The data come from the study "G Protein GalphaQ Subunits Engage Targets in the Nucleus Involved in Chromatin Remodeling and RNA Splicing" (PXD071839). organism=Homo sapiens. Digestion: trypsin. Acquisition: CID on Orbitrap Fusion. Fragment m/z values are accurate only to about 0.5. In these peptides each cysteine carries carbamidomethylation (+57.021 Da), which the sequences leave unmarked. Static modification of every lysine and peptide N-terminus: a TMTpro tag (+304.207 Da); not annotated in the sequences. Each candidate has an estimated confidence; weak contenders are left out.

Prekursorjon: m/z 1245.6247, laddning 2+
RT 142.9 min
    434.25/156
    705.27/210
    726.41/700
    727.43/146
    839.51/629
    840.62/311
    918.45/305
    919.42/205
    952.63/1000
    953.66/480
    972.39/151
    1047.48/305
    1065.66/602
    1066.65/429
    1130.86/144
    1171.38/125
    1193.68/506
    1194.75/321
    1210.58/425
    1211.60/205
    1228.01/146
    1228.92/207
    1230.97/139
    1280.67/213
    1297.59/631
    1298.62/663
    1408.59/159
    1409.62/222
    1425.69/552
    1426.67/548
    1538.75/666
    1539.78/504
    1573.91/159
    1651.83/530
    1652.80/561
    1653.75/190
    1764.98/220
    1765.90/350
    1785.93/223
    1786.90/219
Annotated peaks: y6 705.27 | y8 918.45 | y9 1047.48 | y10 1210.58 | y11 1297.59 | y12 1425.69 | y13 1538.75 | y14 1651.83 | y15 1764.98 | b1 434.25 | b3 726.41 | b4 839.51 | b5 952.63 | b6 1065.66 | b7 1193.68 | b8 1280.67 | b12 1785.93 | y12-NH3 1408.59 | b3 13C 727.43 | b4 13C 840.62 | y8 13C 919.42 | b5 13C 953.66 | b6 13C 1066.65 | b7 13C 1194.75 | y10 13C 1211.60 | y12 13C 1426.67 | y13 13C 1539.78 | y14 13C 1652.80 | b12 13C 1786.90
Candidates, best first:
- EYEILLQSYENVSNEAER (confidence 99%)
PTMs: only the fixed ones
Calculated mass: 2489.2247 Da
Error: +4.1 ppm
Matched intensity: 83%
Backbone bonds with an ion: 10 of 17
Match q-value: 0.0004
Neutral mass: 2489.235 Da
Residues whose order the peaks leave open: Y2-E3, N11-V12, S13-R18